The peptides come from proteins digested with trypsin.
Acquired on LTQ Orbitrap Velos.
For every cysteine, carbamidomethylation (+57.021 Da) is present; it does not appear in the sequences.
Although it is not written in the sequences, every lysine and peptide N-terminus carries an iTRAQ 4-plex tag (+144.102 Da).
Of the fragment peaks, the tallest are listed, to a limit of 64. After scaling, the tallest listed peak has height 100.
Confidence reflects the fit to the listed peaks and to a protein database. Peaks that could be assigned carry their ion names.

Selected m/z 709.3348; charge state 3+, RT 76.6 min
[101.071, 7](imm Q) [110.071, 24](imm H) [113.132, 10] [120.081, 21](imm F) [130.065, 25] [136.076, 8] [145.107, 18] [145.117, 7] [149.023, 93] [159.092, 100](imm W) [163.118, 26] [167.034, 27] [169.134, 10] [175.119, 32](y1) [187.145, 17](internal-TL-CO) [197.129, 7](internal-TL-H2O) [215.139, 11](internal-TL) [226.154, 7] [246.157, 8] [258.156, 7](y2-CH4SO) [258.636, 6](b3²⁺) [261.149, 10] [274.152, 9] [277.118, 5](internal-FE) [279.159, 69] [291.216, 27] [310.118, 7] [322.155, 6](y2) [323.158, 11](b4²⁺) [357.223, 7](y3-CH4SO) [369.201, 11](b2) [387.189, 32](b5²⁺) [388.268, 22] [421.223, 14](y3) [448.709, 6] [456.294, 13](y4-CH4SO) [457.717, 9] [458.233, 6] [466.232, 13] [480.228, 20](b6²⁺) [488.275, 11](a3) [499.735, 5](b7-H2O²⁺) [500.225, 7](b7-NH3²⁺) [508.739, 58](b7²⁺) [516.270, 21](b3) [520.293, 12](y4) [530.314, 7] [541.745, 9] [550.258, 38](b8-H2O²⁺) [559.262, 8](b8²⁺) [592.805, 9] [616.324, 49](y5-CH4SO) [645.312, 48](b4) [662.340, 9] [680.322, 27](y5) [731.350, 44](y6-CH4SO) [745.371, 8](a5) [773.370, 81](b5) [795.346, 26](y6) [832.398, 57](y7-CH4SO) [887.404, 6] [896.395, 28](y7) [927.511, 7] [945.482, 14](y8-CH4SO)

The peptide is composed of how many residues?
Its length is 16 residues.

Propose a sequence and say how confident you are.
SHFEQWGTLTDCVVM[Oxidation]R
P(correct): 0.99
Alternative assignments: none